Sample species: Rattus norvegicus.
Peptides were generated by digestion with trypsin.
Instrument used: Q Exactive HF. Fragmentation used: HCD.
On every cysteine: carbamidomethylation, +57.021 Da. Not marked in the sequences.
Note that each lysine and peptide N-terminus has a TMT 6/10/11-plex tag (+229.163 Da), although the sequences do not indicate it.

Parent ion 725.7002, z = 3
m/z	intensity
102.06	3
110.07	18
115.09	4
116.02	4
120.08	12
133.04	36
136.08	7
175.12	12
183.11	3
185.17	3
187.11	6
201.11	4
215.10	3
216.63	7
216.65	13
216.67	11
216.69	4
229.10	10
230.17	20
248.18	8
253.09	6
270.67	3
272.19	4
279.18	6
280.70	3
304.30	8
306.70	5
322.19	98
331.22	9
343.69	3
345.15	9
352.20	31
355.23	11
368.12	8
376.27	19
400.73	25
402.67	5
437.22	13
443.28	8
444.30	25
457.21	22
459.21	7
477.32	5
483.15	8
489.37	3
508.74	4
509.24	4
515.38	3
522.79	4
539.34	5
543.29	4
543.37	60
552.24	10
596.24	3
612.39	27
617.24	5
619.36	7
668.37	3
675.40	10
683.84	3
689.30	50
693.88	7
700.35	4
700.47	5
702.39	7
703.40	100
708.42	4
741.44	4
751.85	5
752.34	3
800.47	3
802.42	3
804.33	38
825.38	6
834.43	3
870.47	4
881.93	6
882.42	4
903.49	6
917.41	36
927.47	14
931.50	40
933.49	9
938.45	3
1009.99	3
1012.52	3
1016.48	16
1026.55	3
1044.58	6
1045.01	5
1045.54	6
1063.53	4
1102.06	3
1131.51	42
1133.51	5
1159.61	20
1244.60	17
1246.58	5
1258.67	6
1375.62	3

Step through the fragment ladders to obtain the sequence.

The precursor sits at m/z 725.7002 with charge 3+, so the neutral mass is 2174.079 Da.

y series read C-terminus first; origin at water plus a proton (19.018):
y1 175.12: +156.10 = R
y2 322.19: +147.07 = F
y3 437.22: +115.03 = D
y4 552.24: +115.02 = D
y5 689.30: +137.06 = H
y6 804.33: +115.03 = D
y7 917.41: +113.08 = L/I
y8 1016.48: +99.07 = V
y9 1131.51: +115.03 = D
y10 1244.60: +113.09 = L/I
What remains between the final y ion and the whole peptide (MH+)? 930.49 = a gap, not read here

b ladder, starting at 1.007 for a proton, read from the N-terminus:
b1 331.22: +330.21 = T with the terminal +229.16
b2 444.30: +113.08 = L/I
b3 543.37: +99.07 = V
b4 703.40: +160.03 = C(+57.02)
b6 931.50: +228.10 = a gap that fits D + L/I, or E + V, or M + P, or N + N (order open)
b7 1044.58: +113.08 = L/I
b8 1159.61: +115.03 = D
b9 1258.67: +99.06 = V

Partial sequence: TLVC<228.10>LDVLDHDDFR. Any L could be I.

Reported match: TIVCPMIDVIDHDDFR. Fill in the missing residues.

- PM: calculated 228.093, observed 228.10
Total: 2174.070 Da calculated, 2174.079 Da from the precursor.

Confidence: 0.99
Peak labels:
  110.07 imm(H)
  120.08 imm(F)
  133.04 imm(C(cam))
  175.12 y1
  187.11 internal DV-CO
  201.11 internal PM-CO
  215.10 internal DV
  229.10 internal PM
  230.17 intact tag
  253.09 internal DH
  322.19 y2
  331.22 b1
  345.15 y5^2
  368.12 internal DHD
  402.67 y6^2
  437.22 y3
  444.30 b2
  457.21 internal PMID
  459.21 y7^2
  483.15 internal DHDD
  508.74 y8^2
  509.24 y8^2 M+1
  515.38 a3
  543.37 b3
  552.24 y4
  675.40 a4
  689.30 y5
  703.40 b4
  804.33 y6
  917.41 y7
  927.47 b14^2
  931.50 b6
  1016.48 y8
  1044.58 b7
  1131.51 y9
  1159.61 b8
  1244.60 y10
  1258.67 b9
  1375.62 y11